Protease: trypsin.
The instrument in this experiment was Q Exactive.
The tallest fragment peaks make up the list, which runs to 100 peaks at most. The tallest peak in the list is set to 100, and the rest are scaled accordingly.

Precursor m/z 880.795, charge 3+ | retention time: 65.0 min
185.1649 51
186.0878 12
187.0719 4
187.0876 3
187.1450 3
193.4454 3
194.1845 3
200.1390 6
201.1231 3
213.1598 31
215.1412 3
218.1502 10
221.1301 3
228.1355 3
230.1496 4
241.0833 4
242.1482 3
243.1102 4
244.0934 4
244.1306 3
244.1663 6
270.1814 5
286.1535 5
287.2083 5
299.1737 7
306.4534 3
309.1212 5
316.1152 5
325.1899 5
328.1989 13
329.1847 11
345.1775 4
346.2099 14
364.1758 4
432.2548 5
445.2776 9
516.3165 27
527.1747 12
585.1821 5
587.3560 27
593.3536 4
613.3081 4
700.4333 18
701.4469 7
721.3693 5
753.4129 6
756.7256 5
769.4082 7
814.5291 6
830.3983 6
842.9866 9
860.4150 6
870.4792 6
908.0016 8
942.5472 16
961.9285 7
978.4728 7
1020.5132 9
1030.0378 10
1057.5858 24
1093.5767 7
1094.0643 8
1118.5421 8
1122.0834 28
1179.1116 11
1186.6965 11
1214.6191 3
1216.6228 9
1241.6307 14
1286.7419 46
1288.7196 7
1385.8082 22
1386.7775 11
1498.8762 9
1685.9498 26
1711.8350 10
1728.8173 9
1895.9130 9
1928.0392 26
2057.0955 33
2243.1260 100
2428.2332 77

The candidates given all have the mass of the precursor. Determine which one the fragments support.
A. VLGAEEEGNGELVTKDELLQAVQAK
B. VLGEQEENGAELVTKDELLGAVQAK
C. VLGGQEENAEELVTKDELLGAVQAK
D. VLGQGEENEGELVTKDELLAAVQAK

D

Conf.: 99%
Peak annotations: a2 = 185.1649, int(GQ) = 186.0878, int(GE) = 187.0719, y2-H2O = 200.1390, y2-NH3 = 201.1231, b2 = 213.1598, y2 = 218.1502, int(VQ) = 228.1355, int(TK) = 230.1496, int(GQG) = 243.1102, int(EN) = 244.0934, int(KD) = 244.1306, b3 = 270.1814, int(LGQ) = 299.1737, int(GEE) = 316.1152, y3-H2O = 328.1989, y3-NH3 = 329.1847, int(TKD) = 345.1775, y3 = 346.2099, y4 = 445.2776, y5 = 516.3165, y6 = 587.3560, y11++ = 593.3536, y7 = 700.4333, y16++ = 842.9866, y9 = 942.5472, y19-NH3++ = 1020.5132, y10 = 1057.5858, y20++ = 1093.5767, y21++ = 1122.0834, y23++ = 1214.6191, y12 = 1286.7419, y13 = 1385.8082, y14 = 1498.8762, y18 = 1928.0392, y19 = 2057.0955, y21 = 2243.1260, y23 = 2428.2332